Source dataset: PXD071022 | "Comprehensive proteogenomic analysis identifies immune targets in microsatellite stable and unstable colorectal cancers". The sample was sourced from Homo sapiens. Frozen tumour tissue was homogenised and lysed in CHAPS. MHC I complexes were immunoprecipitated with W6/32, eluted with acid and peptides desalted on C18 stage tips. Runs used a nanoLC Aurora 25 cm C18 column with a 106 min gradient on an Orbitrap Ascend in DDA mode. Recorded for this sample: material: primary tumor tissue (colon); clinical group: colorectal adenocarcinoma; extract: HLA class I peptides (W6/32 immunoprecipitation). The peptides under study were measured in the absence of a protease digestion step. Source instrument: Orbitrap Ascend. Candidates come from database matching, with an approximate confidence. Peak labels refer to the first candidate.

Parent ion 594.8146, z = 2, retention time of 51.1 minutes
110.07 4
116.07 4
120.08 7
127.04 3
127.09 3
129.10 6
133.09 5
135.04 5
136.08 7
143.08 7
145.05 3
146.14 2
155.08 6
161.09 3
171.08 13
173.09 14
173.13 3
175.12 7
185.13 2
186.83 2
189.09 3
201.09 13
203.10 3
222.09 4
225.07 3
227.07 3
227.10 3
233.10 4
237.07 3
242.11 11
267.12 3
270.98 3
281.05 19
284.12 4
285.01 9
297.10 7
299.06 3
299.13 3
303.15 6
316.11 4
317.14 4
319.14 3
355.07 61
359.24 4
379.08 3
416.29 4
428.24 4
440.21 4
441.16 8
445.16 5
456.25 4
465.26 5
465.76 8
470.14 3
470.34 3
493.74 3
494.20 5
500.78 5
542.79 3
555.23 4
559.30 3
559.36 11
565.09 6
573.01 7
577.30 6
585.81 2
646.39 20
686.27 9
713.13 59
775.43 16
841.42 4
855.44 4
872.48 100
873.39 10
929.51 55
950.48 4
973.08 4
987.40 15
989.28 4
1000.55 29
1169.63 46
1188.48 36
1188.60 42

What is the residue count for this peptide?
Its length is 12 residues.

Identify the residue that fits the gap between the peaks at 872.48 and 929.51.
Observed 57.03, residue mass 57.02, matched to glycine (G).

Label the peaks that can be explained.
{"175.12": "y1", "359.24": "y3", "559.36": "y5", "646.39": "y6", "775.43": "y7", "872.48": "y8", "929.51": "y9", "465.26": "y9++", "1000.55": "y10", "500.78": "y10++", "189.09": "b2", "317.14": "b4", "456.25": "y9-H2O++", "542.79": "y11-NH3++", "171.08": "b2-H2O", "242.11": "b3-H2O", "299.13": "b4-H2O", "161.09": "a2", "585.81": "parent-H2O++", "284.12": "internal GPE"}

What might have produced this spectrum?
1) STAGPESSLALR	99%
Likely also present: AEDSVMDHHF (2+), giving b2 201.09, y2 303.15, b3 316.11, y3 440.21, y4 555.23, y5 686.27, y8 987.40